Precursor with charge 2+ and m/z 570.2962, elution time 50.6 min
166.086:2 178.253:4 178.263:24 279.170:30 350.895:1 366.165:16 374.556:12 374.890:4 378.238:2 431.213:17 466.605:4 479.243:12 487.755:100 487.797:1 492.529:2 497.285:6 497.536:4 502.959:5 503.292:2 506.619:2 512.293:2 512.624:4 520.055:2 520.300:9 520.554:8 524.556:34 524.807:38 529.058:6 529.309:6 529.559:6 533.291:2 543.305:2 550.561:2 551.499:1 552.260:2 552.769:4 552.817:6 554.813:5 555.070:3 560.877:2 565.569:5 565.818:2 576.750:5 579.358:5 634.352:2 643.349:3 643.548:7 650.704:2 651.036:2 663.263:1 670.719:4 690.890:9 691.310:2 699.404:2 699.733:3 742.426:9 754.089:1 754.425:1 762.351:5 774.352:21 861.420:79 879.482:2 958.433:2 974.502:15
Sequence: RYQDQAVLF
Match confidence: medium
Competing matches: SSHHELAVLF, very low
More than one sequence is compatible with the scan.
Neutral mass: 1138.578 Da
Fragment ions under the best match:
- y1, 166.086
- y2, 279.170
- y3, 378.238
- b7++, 431.213
- b8-NH3++, 479.243
- b8++, 487.755
- b5, 691.310
- b6, 762.351
- b7, 861.420
- b8, 974.502

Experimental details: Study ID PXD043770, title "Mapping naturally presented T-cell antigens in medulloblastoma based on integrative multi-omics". In terms of species, the sample is from Homo sapiens. Sample conditions: material: brain tumor tissue; clinical group: medulloblastoma; extract: HLA class I immunoprecipitation (W6/32). Was there a digestion step? No, the peptides were measured without protease treatment. The instrument in this experiment was Orbitrap Fusion Lumos; ions were fragmented by CID.